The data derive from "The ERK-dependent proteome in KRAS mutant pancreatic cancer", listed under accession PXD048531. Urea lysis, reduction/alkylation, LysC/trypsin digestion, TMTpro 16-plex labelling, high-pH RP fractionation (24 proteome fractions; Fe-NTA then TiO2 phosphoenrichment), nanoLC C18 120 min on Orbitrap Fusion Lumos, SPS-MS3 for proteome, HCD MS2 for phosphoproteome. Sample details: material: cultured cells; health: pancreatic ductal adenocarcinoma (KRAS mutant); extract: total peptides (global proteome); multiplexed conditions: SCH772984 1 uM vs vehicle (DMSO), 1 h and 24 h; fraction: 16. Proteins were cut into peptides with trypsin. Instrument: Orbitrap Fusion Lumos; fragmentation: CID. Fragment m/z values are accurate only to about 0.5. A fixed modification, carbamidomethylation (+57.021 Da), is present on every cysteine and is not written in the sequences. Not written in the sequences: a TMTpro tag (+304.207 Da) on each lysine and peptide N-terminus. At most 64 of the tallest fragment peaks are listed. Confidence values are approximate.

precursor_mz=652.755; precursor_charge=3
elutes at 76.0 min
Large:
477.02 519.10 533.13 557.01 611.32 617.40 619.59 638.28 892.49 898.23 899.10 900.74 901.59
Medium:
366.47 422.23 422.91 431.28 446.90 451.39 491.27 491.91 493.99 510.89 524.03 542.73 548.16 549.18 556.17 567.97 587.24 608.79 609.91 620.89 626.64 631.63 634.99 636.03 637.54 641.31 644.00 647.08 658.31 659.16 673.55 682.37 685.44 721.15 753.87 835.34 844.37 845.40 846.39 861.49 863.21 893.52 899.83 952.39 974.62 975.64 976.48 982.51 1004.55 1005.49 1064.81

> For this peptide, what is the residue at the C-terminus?
Lysine (K).

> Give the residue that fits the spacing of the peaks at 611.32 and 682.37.
That is a gap of 71.05, so it matches alanine (A) (residue mass 71.04).

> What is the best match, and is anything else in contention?
KITIPLACK [0.98]

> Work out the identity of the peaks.
446.90 (y5++); 451.39 (y1+); 524.03 (b4-H2O++); 533.13 (b4++); 611.32 (y2+); 638.28 (b6++); 647.08 (precursor-H2O+++); 673.55 (b7++); 682.37 (y3+); 892.49 (y5+); 893.52 (y5+ iso1); 1064.81 (b4+)

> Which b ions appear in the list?
b4, b6 and b7.

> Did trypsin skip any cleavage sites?
Missed cleavage count: 1; located after K1.

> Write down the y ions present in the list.
y1, y2, y3 and y5.